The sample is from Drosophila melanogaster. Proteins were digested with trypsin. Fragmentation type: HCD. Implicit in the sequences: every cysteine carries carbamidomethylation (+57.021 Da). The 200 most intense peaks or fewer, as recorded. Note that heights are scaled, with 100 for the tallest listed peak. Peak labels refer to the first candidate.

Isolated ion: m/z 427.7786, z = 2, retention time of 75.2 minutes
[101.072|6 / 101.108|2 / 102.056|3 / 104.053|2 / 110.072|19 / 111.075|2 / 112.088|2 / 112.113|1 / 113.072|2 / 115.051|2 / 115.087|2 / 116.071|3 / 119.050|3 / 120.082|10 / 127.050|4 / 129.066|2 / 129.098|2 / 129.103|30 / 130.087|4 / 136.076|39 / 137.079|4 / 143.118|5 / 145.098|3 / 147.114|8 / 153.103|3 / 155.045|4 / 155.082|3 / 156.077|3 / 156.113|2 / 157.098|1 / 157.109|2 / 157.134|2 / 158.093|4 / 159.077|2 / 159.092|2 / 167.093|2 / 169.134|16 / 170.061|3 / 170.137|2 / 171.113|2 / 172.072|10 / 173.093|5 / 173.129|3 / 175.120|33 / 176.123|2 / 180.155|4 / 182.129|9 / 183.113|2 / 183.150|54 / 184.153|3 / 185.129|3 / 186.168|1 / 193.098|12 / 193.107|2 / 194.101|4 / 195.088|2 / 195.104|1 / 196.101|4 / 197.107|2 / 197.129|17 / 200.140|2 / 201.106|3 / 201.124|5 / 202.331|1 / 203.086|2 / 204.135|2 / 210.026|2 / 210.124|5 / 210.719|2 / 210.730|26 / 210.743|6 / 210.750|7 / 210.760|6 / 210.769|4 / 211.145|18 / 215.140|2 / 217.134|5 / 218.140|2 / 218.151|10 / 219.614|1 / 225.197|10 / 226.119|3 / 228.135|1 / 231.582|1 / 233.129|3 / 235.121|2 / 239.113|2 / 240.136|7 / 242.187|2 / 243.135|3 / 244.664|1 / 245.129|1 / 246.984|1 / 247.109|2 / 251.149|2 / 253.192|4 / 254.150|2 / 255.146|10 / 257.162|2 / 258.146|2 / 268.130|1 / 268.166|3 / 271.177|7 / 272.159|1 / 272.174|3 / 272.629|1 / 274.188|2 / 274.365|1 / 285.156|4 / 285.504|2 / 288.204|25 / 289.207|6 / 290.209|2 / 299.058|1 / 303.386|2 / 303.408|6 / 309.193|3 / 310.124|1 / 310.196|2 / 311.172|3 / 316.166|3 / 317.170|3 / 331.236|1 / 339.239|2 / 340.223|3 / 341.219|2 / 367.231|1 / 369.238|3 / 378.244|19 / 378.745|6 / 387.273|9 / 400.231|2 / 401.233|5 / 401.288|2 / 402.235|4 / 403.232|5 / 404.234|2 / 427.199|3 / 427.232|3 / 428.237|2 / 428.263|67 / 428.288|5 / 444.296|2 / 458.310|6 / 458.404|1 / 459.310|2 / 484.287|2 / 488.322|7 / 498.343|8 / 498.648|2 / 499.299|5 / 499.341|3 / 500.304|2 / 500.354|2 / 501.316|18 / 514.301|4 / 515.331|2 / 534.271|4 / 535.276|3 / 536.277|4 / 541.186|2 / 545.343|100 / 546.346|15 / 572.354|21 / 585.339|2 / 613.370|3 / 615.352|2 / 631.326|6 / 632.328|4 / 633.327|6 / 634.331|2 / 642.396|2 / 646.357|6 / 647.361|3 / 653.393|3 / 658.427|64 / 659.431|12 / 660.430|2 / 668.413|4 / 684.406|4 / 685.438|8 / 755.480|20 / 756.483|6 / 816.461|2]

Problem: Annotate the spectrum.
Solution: y1 +R at 175.12, y2 +I at 288.20, y3 +V at 387.27, y4 +T at 488.32, y4^2 at 244.66, y5 +G at 545.34, y6 +I at 658.43, y7 +P at 755.48, y7^2 at 378.24, b2 +VP at 197.13, b4 +IG at 367.23, y1-H2O at 157.11, y1-NH3 at 158.09, y2-NH3 at 271.18, y7-H2O^2 at 369.24, a2 at 169.13, a4 at 339.24, GTV-H2O internal at 240.14, GTV internal at 258.15, PIG internal at 268.17, Imm-R-NH3 at 112.09, a2 isotope at 170.14, y1 isotope at 176.12, y2 isotope at 289.21, y2 2nd isotope at 290.21, y7^2 isotope at 378.75, y5 isotope at 546.35, y6 isotope at 659.43, y6 2nd isotope at 660.43, y7 isotope at 756.48

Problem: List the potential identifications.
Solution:
1. VPIGTVIR, probability 0.99

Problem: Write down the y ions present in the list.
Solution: y1, y2, y3, y4, y5, y6 and y7.